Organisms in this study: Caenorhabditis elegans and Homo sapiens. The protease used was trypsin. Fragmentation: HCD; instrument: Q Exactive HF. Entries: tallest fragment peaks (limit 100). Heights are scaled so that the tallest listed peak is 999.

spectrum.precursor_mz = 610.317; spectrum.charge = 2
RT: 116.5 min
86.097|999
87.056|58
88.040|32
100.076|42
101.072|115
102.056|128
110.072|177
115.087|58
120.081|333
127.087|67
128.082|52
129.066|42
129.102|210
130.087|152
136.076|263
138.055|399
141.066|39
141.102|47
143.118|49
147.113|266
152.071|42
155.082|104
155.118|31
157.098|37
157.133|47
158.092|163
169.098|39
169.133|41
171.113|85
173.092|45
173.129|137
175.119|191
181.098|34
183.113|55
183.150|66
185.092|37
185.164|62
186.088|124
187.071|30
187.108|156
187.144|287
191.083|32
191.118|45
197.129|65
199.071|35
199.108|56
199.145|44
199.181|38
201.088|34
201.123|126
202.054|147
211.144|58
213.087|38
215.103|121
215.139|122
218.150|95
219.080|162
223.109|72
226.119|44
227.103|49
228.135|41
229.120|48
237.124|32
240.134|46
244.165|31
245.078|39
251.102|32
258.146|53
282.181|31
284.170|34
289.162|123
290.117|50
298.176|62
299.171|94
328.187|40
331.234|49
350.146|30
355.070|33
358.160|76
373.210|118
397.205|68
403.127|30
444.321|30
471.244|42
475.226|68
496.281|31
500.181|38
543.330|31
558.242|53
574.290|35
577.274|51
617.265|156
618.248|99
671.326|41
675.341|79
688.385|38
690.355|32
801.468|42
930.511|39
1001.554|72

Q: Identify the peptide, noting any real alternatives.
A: AM(ox)AEIDELIAK 0.99

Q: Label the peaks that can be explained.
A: 86.097: imm. L/I | 88.040: imm. D | 102.056: imm. E | 129.102: y1-H2O | 130.087: y1-NH3 | 147.113: y1 | 155.082: b2-CH4SO | 191.083: a2 | 201.123: y2-NH3 | 218.150: y2 | 219.080: b2 | 226.119: b3-CH4SO | 290.117: b3 | 331.234: y3 | 358.160: EID internal | 444.321: y4 | 471.244: IDEL internal | 688.385: y6 | 801.468: y7 | 930.511: y8 | 1001.554: y9